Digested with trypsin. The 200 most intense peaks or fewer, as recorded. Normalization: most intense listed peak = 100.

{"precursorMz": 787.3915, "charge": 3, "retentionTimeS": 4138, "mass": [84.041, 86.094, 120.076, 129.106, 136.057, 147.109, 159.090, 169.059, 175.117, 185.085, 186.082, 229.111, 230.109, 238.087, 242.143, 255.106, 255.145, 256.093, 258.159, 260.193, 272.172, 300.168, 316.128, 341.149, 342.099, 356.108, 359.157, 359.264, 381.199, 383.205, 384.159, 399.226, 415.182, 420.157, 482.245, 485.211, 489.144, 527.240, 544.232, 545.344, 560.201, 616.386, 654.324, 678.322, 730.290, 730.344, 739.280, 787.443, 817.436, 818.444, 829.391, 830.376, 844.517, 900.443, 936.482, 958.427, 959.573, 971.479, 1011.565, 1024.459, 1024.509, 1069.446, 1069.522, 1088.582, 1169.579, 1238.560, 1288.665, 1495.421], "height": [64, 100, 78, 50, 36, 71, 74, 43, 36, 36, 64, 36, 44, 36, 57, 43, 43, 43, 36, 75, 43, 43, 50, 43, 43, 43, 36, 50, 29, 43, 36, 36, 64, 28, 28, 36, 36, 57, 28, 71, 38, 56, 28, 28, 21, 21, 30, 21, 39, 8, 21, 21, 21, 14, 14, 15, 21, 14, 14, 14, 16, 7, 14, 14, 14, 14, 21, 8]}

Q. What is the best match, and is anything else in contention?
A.
* GQSAAEWLQTAEEDDIAWVIK - 99%

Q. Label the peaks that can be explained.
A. Imm-L/I 86.094, y2 260.193, Imm-W 159.090, y1 147.109, y4 545.344, Imm-E-H2O 84.041, b2 186.082, b5 415.182, y5 616.386, y3 359.264, int. SAA 230.109, b2-NH3 169.059, b3-H2O 255.106, b3-NH3 256.093, y5-NH3++ 300.168, int. SAAE 359.157, int. EEDD 489.144, b6 544.232, b7 730.290, y7 844.517, y11 1288.665, y15-NH3++ 900.443, b9 971.479, y9 1088.582

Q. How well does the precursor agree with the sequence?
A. m/z calculated: 787.3850. Resulting error: +8.2 ppm.

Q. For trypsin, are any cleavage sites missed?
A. No missed cleavages.

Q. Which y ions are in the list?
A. y1, y2, y3, y4, y5, y7, y9 and y11.